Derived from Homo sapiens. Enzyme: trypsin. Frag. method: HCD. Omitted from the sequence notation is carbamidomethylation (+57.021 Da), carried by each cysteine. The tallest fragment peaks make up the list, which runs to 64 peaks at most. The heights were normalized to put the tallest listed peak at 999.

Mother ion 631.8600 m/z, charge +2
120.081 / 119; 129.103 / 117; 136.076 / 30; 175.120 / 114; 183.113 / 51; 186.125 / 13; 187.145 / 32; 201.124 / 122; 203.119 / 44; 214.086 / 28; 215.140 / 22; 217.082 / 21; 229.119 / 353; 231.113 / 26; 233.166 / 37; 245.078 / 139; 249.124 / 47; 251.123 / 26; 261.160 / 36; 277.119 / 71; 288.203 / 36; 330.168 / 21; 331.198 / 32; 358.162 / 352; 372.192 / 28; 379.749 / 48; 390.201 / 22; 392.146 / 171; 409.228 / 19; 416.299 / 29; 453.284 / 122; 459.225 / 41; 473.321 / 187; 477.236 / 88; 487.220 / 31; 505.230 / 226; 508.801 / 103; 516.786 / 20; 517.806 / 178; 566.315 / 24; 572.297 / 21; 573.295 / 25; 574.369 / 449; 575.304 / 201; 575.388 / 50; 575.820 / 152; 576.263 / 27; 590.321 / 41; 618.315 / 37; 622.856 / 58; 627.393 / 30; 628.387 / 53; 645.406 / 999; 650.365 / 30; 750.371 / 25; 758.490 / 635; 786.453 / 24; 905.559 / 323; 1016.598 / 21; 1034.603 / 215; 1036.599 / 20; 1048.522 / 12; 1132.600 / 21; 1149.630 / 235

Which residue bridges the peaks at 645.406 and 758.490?
A gap of 113.084 fits leucine or isoleucine (L/I), residue mass 113.084.

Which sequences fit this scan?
{"IDEFLATGKLR": "near certain, 99%"}

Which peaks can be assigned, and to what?
120.08  immonium F
175.12  y1
186.13  GK internal
201.12  a2
217.08  DE-28 internal
229.12  b2
233.17  FL-28 internal
245.08  DE internal
249.12  EF-28 internal
261.16  FL internal
277.12  EF internal
288.20  y2
330.17  a3
358.16  b3
372.19  EFL-18 internal
379.75  y7^2+
390.20  EFL internal
392.15  DEF internal
416.30  y3
453.28  y8^2+
473.32  y4
477.24  a4
487.22  b4-18
505.23  b4
508.80  y9-18^2+
517.81  y9^2+
566.32  y10-18^2+
574.37  y5
590.32  a5
618.32  b5
622.86  p-18^2+
627.39  y6-18
645.41  y6
758.49  y7
905.56  y8
1016.60  y9-18
1034.60  y9
1132.60  y10-17
1149.63  y10

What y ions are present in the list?
y1, y2, y3, y4, y5, y6, y7, y8, y9 and y10.

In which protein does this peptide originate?
DNA polymerase beta (POLB, P06746), residues 73 to 83.

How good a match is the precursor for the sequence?
A theoretical m/z of 631.8588 puts the error at +1.9 ppm.

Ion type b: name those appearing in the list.
b2, b3, b4 and b5.